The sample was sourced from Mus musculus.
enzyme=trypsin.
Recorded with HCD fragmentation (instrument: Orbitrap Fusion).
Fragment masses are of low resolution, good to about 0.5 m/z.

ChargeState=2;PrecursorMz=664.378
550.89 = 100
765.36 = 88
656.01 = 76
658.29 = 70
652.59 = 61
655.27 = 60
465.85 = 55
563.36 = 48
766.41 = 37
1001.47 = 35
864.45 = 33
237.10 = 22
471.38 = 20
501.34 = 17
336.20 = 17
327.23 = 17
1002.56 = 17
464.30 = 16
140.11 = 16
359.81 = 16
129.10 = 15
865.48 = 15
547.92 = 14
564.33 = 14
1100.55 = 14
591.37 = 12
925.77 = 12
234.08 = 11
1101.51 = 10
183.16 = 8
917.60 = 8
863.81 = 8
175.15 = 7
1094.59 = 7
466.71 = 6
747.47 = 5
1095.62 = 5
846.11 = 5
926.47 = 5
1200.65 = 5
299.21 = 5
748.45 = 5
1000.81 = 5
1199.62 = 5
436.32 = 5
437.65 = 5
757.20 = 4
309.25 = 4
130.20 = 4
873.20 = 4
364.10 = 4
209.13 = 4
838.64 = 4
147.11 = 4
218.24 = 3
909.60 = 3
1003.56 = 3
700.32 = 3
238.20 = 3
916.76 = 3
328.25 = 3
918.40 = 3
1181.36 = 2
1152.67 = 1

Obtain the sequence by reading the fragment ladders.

The precursor at m/z 664.378 with charge 2+ has a neutral mass of 1326.741 Da.

With water plus a proton (19.018) as the starting point, the y ladder from the C-terminus reads:
y1 147.11: +128.09 = K/Q
y2 234.08: +86.97 = S
y ion 765.36: +531.28 = an unresolved gap
y ion 864.45: +99.09 = V
y ion 1001.47: +137.02 = H
y ion 1100.55: +99.08 = V
y ion 1199.62: +99.07 = V
Final y -> MH+: 128.13 = K/Q

b ladder, starting at 1.007 for a proton, read from the N-terminus:
b ion 327.23: +326.22 = tentatively Y + Y
b ion 464.30: +137.07 = H
b ion 563.36: +99.06 = V
b ion 1094.59: +531.23 = an unresolved gap
Last b ion to whole peptide (MH+, less water): 215.15 = a gap consistent with K/Q + S, or N + T

Partial sequence: (K/Q)VVHV[531.23]S(K/Q).

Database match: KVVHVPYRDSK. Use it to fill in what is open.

PYRD accounts for the 531.23 gap (calc. 531.244).
The peptide's calculated mass is 1326.741 Da.

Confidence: confident
Peak annotations: 550.89 = y_9 2+, 765.36 = y_6, 655.27 = parent-H2O 2+, 563.36 = b_5, 766.41 = y_6 iso1, 1001.47 = y_8, 864.45 = y_7, 501.34 = y_8 2+, 327.23 = b_3, 1002.56 = y_8 iso1, 464.30 = b_4, 129.10 = y_1-H2O, 865.48 = y_7 iso1, 547.92 = b_9 2+, 564.33 = b_5 iso1, 1100.55 = y_9, 591.37 = b_10 2+ or y_10-H2O 2+, 234.08 = y_2, 1101.51 = y_9 iso1, 1094.59 = b_9, 747.47 = y_6-H2O, 1095.62 = b_9 iso1, 299.21 = a_3, 1199.62 = y_10, 436.32 = a_4, 309.25 = b_3-H2O, 147.11 = y_1